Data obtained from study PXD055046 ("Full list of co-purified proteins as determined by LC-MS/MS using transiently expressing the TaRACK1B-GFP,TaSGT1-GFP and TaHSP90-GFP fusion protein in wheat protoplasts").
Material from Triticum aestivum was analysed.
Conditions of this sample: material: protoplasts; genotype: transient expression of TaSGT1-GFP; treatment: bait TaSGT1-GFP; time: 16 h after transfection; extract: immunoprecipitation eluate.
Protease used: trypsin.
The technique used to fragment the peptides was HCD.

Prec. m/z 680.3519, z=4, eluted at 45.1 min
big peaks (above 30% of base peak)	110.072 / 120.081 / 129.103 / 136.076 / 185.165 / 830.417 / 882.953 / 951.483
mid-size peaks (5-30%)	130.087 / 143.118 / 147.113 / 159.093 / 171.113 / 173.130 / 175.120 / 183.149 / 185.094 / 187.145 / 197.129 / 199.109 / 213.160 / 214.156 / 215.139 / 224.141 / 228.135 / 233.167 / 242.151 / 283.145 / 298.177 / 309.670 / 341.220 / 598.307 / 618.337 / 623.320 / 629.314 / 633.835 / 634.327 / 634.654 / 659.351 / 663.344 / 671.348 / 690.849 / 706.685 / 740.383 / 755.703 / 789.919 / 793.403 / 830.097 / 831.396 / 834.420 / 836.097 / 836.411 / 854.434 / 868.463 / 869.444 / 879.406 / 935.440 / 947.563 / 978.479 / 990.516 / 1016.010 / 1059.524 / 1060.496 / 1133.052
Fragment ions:
y(1) +R: 175.120
y(5): 618.337
y(5)++: 309.670
y(10)++: 598.307
y(11)++ +A: 633.835
y(12)++ +N: 690.849
y(13)++ +V: 740.383
y(14)++ +V: 789.919
y(15)++ +E: 854.434
y(16)++ +G: 882.953
y(17)++ +H: 951.483
y(17)+++: 634.654
y(18)++ +E: 1016.010
y(19)++ +S: 1059.524
y(19)+++: 706.685
y(20)++ +F: 1133.052
y(20)+++: 755.703
y(21)+++ +L: 793.403
y(22)+++ +Q: 836.097
b(2) +LV: 213.160
b(3) +Q: 341.220
y(7)-NH3: 879.406
y(8)-NH3: 978.479
a(2): 185.165
internal-QL-CO: 214.156
internal-VQ: 228.135
internal-QL: 242.151
Imm-H: 110.072
Imm-F: 120.081
Imm-Y: 136.076
Call: LVQLFSEHGEVVNATVVYDRETGR
Probability correct: 99%
Chemical formula: C119H188N34O39 | Theoretical neutral mass: 2717.3773 Da | Mass error: +0.4 ppm | Intensity explained: 61% | Cleavages seen: 15 of 23 | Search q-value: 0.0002 | Precursor neutral mass: 2717.378 Da